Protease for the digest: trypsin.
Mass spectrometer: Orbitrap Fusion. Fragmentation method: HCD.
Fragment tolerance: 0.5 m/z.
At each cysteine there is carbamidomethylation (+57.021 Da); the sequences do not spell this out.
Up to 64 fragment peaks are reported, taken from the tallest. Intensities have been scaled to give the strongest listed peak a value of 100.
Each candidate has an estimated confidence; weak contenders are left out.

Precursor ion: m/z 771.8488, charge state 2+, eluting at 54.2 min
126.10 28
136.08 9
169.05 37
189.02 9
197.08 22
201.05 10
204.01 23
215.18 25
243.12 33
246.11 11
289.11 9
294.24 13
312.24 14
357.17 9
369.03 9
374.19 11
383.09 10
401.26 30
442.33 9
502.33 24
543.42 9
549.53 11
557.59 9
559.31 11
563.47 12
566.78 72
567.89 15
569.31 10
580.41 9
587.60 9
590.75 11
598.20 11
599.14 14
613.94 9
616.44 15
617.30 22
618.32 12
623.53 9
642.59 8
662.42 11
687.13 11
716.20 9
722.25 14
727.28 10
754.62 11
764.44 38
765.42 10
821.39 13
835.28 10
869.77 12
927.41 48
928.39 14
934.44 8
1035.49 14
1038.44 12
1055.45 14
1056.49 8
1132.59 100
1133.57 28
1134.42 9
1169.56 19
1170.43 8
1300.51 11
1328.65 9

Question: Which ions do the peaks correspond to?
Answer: 401.26 is y3 +PER | 502.33 is y4 +T | 617.30 is y5 +D | 764.44 is y6 +F | 927.41 is y7 +Y | 1055.45 is y8 +Q | 1169.56 is y9 +N | 1300.51 is y10 +M | 243.12 is b2 +EL | 374.19 is b3 +M | 616.44 is b5 +NQ | 215.18 is a2 | 136.08 is imm(Y) | 765.42 is y6 isotope | 928.39 is y7 isotope | 1056.49 is y8 isotope | 1170.43 is y9 isotope

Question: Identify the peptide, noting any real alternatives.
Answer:
* ELMNQYFDTPER (confident, 99%)

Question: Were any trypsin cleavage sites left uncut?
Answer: Missed sites: 0.

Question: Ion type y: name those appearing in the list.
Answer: y3, y4, y5, y6, y7, y8, y9 and y10.

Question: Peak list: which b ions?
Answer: b2, b3 and b5.

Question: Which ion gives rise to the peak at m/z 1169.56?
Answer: The signal at m/z 1169.56 corresponds to y9, namely the last 9 residues (NQYFDTPER), charge 1+.